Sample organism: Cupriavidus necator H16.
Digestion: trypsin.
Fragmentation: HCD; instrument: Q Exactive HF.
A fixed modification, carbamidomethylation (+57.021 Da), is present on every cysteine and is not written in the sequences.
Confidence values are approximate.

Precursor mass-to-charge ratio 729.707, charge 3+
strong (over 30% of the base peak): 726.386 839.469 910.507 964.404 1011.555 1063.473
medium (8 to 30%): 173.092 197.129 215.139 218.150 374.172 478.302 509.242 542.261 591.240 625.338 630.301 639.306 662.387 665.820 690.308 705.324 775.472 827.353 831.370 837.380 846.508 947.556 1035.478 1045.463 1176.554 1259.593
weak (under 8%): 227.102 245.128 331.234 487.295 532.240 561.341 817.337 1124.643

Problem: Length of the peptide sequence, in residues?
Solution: Number of residues: 20.

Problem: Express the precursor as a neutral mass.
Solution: 2186.099 Da = 3 × (m/z − 1.00728).

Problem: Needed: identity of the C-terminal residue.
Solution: That is lysine (K).

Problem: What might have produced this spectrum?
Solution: FPEPAYGSDVITALTM[Oxidation]FLAK
Match confidence: good, 95%

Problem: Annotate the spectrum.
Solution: {"218.150": "y_2", "331.234": "y_3", "478.302": "y_4", "625.338": "y_5", "726.386": "y_6", "839.469": "y_7", "910.507": "y_8", "1011.555": "y_9", "1124.643": "y_10", "245.128": "b_2", "374.172": "b_3", "542.261": "b_5", "705.324": "b_6", "964.404": "b_9", "1063.473": "b_10", "1176.554": "b_11", "561.341": "y_5-CH4SO", "662.387": "y_6-CH4SO", "775.472": "y_7-CH4SO", "846.508": "y_8-CH4SO", "947.556": "y_9-CH4SO", "831.370": "b_8-H2O", "1045.463": "b_10-H2O", "1259.593": "b_12-H2O", "1035.478": "a_10", "173.092": "internal TA", "197.129": "internal IT-H2O", "215.139": "internal IT", "227.102": "internal PE", "509.242": "internal LTM[Oxidation]F", "591.240": "internal PAYGSD"}

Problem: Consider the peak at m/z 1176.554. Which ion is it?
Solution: For m/z 1176.554, the assignment is b_11: the first 11 residues (FPEPAYGSDVI), charge 1+.

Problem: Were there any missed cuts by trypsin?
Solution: There are none.

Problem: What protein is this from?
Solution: SoxAX cytochrome complex subunit A (soxA, Q0K5U7), residues 242 to 261.